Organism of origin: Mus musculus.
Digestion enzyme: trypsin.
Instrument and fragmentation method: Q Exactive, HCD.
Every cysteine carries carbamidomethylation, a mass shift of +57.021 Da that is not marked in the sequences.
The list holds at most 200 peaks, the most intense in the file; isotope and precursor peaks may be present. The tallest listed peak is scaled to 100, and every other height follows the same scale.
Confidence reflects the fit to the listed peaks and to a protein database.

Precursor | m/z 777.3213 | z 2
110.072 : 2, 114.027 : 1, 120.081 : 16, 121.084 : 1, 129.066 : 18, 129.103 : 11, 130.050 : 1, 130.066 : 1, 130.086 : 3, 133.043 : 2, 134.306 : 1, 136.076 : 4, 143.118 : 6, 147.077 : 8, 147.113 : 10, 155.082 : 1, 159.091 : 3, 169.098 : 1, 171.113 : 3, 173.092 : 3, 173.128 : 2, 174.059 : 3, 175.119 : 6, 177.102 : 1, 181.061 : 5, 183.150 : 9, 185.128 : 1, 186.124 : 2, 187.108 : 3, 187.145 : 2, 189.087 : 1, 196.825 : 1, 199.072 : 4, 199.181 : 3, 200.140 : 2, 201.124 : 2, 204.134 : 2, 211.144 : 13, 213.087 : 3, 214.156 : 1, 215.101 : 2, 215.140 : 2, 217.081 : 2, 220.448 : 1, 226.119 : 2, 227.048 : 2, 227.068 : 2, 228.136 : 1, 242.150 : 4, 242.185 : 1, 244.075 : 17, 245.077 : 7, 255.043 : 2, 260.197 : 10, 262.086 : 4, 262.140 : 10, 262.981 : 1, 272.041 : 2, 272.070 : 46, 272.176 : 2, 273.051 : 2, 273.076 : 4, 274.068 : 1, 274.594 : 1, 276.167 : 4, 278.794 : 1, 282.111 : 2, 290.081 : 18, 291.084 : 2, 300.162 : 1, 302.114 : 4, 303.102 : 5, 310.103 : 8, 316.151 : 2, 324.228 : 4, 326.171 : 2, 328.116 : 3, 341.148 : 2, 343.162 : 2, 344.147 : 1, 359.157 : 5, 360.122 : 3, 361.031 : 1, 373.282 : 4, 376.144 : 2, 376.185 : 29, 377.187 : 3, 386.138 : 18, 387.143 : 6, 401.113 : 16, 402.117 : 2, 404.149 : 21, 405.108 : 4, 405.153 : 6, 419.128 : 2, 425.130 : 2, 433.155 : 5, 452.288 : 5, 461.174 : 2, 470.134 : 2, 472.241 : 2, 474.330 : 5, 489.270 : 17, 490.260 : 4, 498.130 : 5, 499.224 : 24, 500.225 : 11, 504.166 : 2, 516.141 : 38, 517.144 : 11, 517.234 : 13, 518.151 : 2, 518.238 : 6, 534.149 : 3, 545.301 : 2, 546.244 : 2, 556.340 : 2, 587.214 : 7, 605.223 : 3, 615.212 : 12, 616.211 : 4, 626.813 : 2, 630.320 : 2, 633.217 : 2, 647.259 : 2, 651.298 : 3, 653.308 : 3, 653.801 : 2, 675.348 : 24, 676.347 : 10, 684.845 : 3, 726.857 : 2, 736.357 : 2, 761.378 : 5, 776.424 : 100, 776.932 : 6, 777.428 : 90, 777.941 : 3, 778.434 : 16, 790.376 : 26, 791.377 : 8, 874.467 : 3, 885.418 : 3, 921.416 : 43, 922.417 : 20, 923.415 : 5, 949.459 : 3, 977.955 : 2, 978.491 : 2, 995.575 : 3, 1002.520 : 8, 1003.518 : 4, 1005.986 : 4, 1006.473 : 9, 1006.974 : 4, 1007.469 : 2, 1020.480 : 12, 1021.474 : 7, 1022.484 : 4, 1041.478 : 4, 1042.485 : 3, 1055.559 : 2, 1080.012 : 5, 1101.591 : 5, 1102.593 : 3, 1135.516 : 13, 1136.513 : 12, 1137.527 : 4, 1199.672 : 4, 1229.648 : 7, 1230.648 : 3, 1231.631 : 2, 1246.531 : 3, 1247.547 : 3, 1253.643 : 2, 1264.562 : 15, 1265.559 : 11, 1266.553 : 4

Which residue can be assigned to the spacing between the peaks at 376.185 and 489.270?
That is a gap of 113.085, so it matches leucine or isoleucine (L/I) (residue mass 113.084).

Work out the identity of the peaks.
y1 (147.113) | y2 (262.140) | y3 (376.185) | y4 (489.270) | y5 (675.348) | y6 (790.376) | y7 (921.416) | y8 (1020.480) | y9 (1135.516) | y10 (1264.562) | b2 (290.081) | b3 (419.128) | b4 (534.149) | b5 (633.217) | y1-H2O (129.103) | y1-NH3 (130.086) | y3-NH3 (359.157) | y4-NH3 (472.241) | y10-H2O (1246.531) | b2-H2O (272.070) | b3-H2O (401.113) | b4-H2O (516.141) | b5-H2O (615.212) | a2 (262.086) | a5 (605.223) | int DV-CO (187.108) | int IN-CO (200.140) | int DV (215.101) | int ED-CO (217.081) | int ED-H2O (227.068) | int IN (228.136) | int ED (245.077) | int DW (302.114) | int IND (343.162) | int EDV (344.147) | int CED (405.108) | int MDW (433.155) | int DVMD (461.174) | C(cam) immonium (133.043) | W immonium (159.091) | b2-H2O 13C (273.076) | b2 13C (291.084) | y3 13C (377.187) | b3-H2O 13C (402.117) | b4-H2O 13C (517.144) | b4-H2O 13C2 (518.151) | b5-H2O 13C (616.211) | y5 13C (676.347) | y6 13C (791.377) | y7 13C (922.417) | y7 13C2 (923.415) | y9 13C (1136.513) | y10 13C (1265.559) | y10 13C2 (1266.553)

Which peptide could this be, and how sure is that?
ECEDVMDWINDK, probability 0.99

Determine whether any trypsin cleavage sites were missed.
None.

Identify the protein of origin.
Spectrin alpha chain, non-erythrocytic 1 (Sptan1, P16546), residues 157 to 168.

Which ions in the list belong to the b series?
b2, b3, b4 and b5.

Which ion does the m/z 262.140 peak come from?
What appears at m/z 262.140 is y2, namely the last 2 residues (DK), charge 1+.